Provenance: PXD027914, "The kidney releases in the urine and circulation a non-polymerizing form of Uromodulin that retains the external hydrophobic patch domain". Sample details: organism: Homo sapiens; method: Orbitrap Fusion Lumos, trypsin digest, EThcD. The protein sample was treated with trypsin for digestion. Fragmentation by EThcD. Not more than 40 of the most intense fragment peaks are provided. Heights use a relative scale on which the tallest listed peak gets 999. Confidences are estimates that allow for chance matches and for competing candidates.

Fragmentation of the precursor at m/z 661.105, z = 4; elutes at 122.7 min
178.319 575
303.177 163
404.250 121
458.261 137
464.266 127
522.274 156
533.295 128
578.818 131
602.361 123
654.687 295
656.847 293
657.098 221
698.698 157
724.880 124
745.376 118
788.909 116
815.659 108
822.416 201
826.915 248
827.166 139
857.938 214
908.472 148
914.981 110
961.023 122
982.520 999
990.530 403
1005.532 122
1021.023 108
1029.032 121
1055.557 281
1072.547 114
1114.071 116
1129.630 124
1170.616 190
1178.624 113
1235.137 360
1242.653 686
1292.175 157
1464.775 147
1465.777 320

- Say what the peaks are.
  303.177: y2, 464.266: b8²⁺, 533.295: z4, 602.361: c5, 656.847: precursor-NH3⁴⁺, 657.098: precursor-NH3⁴⁺ 13C, 822.416: y14²⁺, 857.938: y15²⁺, 1021.023: z18²⁺, 1029.032: y18²⁺, 1055.557: c19²⁺, 1072.547: z9, 1114.071: z20²⁺, 1129.630: c10, 1170.616: z21²⁺, 1178.624: y21²⁺, 1235.137: z22²⁺, 1242.653: c22²⁺

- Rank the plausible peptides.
  REIVSTQIANDLVNHMGITFVQR
Reliability: 0.99

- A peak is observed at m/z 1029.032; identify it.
  At m/z 1029.032: y18²⁺, corresponding to the last 18 residues (TQIANDLVNHMGITFVQR), charge 2+.